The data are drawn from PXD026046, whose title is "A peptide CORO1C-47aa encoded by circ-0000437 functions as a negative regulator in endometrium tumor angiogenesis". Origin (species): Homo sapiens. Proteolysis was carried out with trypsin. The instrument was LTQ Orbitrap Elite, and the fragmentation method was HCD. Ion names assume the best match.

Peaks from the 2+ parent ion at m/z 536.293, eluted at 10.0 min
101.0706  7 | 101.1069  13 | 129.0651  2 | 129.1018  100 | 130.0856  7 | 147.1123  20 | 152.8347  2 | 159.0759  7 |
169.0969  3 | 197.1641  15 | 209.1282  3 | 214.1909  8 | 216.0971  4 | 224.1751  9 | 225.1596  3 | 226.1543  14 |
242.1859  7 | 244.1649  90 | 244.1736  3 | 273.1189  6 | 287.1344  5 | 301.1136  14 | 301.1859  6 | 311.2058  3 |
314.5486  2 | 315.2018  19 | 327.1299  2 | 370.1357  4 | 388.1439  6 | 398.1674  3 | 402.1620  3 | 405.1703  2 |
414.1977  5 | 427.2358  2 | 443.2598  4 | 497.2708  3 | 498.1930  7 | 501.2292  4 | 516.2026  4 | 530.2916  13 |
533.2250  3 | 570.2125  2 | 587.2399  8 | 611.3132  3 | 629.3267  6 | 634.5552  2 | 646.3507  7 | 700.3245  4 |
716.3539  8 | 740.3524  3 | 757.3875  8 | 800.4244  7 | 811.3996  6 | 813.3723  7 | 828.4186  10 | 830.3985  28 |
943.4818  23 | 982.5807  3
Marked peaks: imm Q at 101.07 | a1 at 101.11 | y1-H2O at 129.10 | y1-NH3 at 130.09 | y1 at 147.11 | internal-AP at 169.10 | a2 at 214.19 | internal-SQ at 216.10 | b2-H2O at 224.18 | b2-NH3 at 225.16 | y2-H2O at 226.15 | b2 at 242.19 | y2 at 244.16 | internal-NE(cam)-CO at 273.12 | internal-SQA at 287.13 | internal-NE(cam) at 301.11 | y3 at 315.20 | internal-NE(cam)S-H2O at 370.14 | internal-NE(cam)S at 388.14 | internal-E(cam)SQ at 402.16 | internal-LNE(cam) at 414.20 | y4 at 443.26 | internal-LNE(cam)S at 501.23 | internal-NE(cam)SQ at 516.20 | y5 at 530.29 | b5-H2O at 611.31 | b5 at 629.33 | y6 at 716.35 | b6-NH3 at 740.35 | b6 at 757.39 | a7 at 800.42 | b7-NH3 at 811.40 | y7-NH3 at 813.37 | b7 at 828.42 | y7 at 830.40 | y8 at 943.48
Possible sequences:
#1 KLNE(cam)SQAPK (confidence 90%)
Mods: carbamidomethylation on E4; Elemental formula: C45H78N14O16; Calculated mass: 1070.5720 Da; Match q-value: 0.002; Species: Staphylococcus aureus; Precursor neutral mass: 1070.571 Da